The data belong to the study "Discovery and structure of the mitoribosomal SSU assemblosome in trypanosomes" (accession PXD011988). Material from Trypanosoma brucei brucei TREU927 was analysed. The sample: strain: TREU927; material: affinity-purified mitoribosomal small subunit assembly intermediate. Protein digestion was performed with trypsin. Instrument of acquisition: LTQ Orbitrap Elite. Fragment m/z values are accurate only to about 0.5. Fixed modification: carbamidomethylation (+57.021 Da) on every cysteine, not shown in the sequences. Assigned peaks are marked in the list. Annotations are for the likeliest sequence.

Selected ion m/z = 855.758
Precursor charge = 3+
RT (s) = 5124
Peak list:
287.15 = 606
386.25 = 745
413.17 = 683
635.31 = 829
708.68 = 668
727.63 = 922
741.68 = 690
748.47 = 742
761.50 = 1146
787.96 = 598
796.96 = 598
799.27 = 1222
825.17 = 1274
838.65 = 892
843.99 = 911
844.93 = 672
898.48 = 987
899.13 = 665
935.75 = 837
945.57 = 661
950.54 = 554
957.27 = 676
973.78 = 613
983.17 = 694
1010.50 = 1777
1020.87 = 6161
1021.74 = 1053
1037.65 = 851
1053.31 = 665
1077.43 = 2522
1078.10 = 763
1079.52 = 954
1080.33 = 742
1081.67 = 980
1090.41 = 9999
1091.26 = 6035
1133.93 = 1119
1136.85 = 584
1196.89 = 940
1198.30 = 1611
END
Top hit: unassigned